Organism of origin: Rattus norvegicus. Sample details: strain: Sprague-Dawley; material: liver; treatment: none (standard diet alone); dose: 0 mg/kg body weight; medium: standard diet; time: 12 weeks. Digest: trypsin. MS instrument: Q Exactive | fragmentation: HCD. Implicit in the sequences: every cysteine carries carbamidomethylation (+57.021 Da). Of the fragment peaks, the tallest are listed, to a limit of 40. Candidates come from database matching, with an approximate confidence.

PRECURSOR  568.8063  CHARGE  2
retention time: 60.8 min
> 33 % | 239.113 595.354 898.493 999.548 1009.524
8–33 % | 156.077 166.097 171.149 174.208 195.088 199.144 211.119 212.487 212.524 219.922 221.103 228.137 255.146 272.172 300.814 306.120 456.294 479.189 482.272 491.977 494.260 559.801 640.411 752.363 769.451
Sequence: HTEEALALPR - 0.99
Elemental formula: C49H81N15O16
Theoretical neutral mass: 1135.5986 Da
Explained intensity: 61%
Bond coverage: 7 of 9
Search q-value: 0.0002
Protein match: Bifunctional epoxide hydrolase 2 (Ephx2, P80299)
Residues: 25-34
Organism: Rattus norvegicus
Residues whose order the peaks leave open: A5-L6, P9-R10
Matched peaks: 999.548 is y9, 898.493 is y8, 239.113 is b2, 769.451 is y7, 640.411 is y6, 255.146 is y2-NH3, 211.119 is a2, 559.801 is parent-H2O²⁺, 272.172 is y2, 752.363 is b7, 456.294 is y4, 479.189 is b4-H2O, 221.103 is b2-H2O